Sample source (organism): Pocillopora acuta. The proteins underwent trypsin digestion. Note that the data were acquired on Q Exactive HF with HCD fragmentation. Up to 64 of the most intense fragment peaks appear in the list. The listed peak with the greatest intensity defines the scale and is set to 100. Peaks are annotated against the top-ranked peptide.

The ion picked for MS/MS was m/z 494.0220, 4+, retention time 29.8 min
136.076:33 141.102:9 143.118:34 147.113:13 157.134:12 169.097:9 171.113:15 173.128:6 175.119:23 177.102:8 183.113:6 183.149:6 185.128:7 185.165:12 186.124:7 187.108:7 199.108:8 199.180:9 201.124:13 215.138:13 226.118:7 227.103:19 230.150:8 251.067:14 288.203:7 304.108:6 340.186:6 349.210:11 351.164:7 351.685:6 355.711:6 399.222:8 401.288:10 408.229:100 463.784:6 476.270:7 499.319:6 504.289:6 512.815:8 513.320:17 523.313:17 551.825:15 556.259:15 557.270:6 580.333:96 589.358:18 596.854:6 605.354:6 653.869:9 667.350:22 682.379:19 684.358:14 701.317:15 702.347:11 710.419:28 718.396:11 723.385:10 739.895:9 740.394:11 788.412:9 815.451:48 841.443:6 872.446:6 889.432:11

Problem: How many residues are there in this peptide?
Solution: 18 residues in total.

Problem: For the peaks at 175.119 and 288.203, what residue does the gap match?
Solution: The gap is 113.084, which matches leucine or isoleucine (L/I), residue mass 113.084.

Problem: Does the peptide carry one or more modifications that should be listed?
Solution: No.

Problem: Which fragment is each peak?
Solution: 136.08: imm Y, 175.12: y1, 230.15: b2, 288.20: y2, 349.21: y8^3, 523.31: y8^2, 551.83: y9^2, 580.33: y10^2, 653.87: y11^2, 667.35: b7, 682.38: y12^2, 739.90: y13^2, 740.39: y13^2 isotope, 788.41: y14^2

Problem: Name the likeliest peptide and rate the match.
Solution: TKPAPDGFGGPVRIEYIR (99%)

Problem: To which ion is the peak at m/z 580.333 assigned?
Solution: The peak at m/z 580.333 belongs to y10^2, i.e. the last 10 residues (GGPVRIEYIR), charge 2+.

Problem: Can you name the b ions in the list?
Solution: b2 and b7.

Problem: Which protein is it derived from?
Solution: Sushi, von Willebrand factor type A, EGF and pentraxin domain-containing protein 1 (pdam_00023983, A0A3M6UNN4, Pocillopora damicornis), residues 966 to 983; it is shared, with other genes numbering 1.

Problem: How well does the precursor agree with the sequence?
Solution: Calc. m/z 494.0205, error +3.0 ppm.